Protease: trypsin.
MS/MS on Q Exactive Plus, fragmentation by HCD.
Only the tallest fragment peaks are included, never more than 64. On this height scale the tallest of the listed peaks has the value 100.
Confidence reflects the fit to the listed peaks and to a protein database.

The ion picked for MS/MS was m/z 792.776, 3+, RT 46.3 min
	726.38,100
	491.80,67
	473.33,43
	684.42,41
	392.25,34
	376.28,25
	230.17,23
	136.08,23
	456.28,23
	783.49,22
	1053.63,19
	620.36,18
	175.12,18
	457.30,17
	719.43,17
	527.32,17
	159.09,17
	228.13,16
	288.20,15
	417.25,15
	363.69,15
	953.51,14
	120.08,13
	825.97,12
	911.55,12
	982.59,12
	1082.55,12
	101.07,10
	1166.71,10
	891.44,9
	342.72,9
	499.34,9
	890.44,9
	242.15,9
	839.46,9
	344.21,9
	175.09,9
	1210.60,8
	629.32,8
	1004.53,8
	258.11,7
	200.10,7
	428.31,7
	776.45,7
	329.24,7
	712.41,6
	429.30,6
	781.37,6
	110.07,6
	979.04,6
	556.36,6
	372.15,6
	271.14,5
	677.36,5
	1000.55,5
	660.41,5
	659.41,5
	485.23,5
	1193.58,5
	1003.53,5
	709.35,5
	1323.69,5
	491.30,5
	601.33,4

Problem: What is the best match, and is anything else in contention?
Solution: (tmt)-VVAGQVQAALQENLPPDELR, probability 99%

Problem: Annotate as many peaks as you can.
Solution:
101.07 immonium Q
175.12 y1
200.10 int(QA)
228.13 int(QV)
230.17 intact tag
242.15 int(LQ)
258.11 int(QE)
271.14 int(QAA)
288.20 y2
329.24 b1
363.69 y6^2+
372.15 int(QEN)
417.25 y3
428.31 b2
485.23 int(LQEN)
499.34 b3
556.36 b4
629.32 y5
684.42 b5
709.35 y6-NH3
726.38 y6
783.49 b6
839.46 y7
911.55 b7
953.51 y8
982.59 b8
1053.63 b9
1082.55 y9
1166.71 b10
1193.58 y10-NH3
1210.60 y10
1323.69 y11

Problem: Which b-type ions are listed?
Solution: b1, b2, b3, b4, b5, b6, b7, b8, b9 and b10.